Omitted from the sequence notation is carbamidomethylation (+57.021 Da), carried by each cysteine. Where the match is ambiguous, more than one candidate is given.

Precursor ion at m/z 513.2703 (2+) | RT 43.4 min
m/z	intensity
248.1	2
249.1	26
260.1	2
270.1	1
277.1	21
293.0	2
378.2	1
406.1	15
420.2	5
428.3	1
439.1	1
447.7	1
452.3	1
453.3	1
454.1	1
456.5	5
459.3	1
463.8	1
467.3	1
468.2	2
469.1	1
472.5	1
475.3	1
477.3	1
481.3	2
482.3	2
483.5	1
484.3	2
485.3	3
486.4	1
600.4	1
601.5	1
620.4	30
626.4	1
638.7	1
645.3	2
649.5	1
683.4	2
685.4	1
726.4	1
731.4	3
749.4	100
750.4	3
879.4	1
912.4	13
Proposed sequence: IYEISCLK - 99%
Modifications: only the fixed ones; Molecular formula: C46H76N10O14S; Monoisotopic mass: 1024.5263 Da; Precursor error: -0.3 ppm; Intensity explained: 82%; Bonds covered: 4 of 7; Taxon: Saccharomyces cerevisiae; Stretches of unproven order: I4-S5, C6-K8
Fragment ions: y3 420.2; y5 620.4; y6 749.4; y7 912.4; y7^2 456.5; b2 277.1; b3 406.1; y6-18 731.4; a2 249.1; y6 M+1 750.4

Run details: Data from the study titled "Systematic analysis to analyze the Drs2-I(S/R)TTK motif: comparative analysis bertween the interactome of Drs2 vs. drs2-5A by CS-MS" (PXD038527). Taxonomy: Saccharomyces cerevisiae. Sample details: material: cells; treatment: DSSO crosslinking 2.5 mM; extract: GFP-Trap pull-down. Enzyme: trypsin. Data were collected with CID fragmentation on LTQ Orbitrap Velos. Low-resolution MS/MS; allow 0.5 m/z on fragment masses.